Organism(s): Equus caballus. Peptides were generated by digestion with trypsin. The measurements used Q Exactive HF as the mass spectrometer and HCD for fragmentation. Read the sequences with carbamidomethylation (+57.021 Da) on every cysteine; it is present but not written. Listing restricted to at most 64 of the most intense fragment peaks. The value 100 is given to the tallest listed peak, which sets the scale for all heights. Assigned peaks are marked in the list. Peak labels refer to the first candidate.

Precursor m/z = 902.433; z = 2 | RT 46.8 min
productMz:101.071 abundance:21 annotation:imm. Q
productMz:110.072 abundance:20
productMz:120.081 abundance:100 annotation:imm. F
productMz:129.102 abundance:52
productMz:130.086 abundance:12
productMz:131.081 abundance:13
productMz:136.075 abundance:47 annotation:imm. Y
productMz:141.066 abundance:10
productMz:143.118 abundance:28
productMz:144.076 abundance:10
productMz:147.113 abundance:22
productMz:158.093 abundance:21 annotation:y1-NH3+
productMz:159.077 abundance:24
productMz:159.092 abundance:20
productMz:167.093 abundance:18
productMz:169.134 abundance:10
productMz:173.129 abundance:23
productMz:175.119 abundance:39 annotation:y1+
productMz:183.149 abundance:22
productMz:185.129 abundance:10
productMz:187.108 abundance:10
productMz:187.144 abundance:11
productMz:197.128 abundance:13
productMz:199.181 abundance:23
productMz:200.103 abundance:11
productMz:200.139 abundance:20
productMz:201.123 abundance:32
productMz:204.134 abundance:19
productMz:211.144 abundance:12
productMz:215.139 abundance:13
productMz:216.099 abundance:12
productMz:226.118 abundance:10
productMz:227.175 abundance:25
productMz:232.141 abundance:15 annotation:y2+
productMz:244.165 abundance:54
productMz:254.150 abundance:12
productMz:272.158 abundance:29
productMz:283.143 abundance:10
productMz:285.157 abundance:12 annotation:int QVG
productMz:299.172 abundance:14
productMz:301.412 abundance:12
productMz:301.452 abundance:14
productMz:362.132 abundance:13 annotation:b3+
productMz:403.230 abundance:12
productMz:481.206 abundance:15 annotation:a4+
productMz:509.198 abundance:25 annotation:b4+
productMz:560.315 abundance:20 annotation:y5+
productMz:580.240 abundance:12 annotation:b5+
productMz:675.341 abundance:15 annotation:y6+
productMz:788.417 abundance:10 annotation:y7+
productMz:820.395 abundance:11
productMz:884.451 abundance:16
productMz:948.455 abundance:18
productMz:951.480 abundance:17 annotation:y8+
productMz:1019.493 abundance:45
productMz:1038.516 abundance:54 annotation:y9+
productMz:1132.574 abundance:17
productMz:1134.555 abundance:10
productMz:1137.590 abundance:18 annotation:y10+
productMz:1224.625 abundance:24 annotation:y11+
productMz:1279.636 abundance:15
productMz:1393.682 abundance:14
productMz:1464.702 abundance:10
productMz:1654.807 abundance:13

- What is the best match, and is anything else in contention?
  - [Gln->pyro-Glu]-QSYFASVSYLDTQVGR (near certain)